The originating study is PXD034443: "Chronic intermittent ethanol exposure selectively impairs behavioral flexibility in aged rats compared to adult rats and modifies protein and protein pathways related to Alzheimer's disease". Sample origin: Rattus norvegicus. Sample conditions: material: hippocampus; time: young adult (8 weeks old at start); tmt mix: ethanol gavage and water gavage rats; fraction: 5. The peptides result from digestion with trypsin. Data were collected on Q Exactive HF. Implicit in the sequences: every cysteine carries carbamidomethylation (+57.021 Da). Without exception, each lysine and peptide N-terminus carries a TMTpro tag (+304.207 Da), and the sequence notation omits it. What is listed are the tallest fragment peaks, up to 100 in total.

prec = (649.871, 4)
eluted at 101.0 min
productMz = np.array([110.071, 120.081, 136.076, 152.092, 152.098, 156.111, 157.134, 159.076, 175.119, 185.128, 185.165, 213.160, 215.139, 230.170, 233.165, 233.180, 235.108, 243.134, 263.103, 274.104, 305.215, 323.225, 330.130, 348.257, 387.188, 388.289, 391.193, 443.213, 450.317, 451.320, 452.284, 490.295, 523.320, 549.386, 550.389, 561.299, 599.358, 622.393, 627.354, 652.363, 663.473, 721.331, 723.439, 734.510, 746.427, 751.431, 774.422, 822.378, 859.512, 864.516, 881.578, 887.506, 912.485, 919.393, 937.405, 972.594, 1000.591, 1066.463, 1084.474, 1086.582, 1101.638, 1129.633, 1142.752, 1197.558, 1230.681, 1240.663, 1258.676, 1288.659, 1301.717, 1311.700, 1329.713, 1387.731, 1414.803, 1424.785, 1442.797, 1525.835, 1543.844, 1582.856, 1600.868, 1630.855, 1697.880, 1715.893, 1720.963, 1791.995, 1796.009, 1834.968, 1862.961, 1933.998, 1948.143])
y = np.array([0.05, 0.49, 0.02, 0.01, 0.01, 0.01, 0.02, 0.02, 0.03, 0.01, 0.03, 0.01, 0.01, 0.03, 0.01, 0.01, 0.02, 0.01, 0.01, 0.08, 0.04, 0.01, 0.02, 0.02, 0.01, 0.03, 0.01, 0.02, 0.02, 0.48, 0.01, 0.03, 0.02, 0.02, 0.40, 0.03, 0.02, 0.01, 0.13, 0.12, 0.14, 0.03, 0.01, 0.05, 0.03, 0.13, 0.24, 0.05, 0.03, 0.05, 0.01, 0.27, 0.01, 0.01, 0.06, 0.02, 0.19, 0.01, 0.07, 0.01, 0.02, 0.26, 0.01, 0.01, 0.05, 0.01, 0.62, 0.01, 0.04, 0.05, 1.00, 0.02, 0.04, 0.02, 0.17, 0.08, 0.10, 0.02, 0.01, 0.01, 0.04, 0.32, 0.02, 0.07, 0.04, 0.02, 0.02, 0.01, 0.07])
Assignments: 1329.713 b9 | 1258.676 b8 | 120.081 imm F | 451.320 y1 | 550.389 y2 | 1715.893 b13 | 887.506 b5 | 1129.633 b7 | 774.422 b4 | 1000.591 b6 | 1442.797 b10 | 663.473 y3 | 627.354 b3 | 1543.844 b11 | 1525.835 b11-H2O | 274.104 internal TGD | 734.510 y4 | 1311.700 b9-H2O | 1230.681 a8 | 110.071 imm H | 1697.880 b13-H2O | 1414.803 a10 | 1301.717 a9 | 305.215 cleaved tag | 185.165 internal LV-CO | 859.512 a5 | 746.427 a4 | 490.295 b2 | 1834.968 a14 | 1101.638 a7 | 443.213 internal LEEA | 1862.961 b14 | 157.134 internal AI-CO | 599.358 a3 | 1582.856 b12-H2O | 235.108 internal DF-CO | 972.594 a6 | 159.076 internal TG | 330.130 internal EEA | 1424.785 b10-H2O | 263.103 internal DF | 1600.868 b12 | 185.128 internal AI | 387.188 internal ITGD | 1240.663 b8-H2O | 243.134 internal LE | 215.139 internal IT | 213.160 internal LV | 1933.998 b15 | 881.578 y5
Interpretation: GQHFILEEAITGDFALVK
Estimated confidence: near certain, 99%
Not ruled out: none found
Formula: C108[13C]14H192N24[15N]4O33; Monoisotopic mass: 2595.4558 Da; Share of listed intensity explained: 84%; Bond coverage: 16 of 17; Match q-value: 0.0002; Taxon: Rattus norvegicus; Measured neutral mass: 2595.455 Da; Order taken from the database: G1-Q2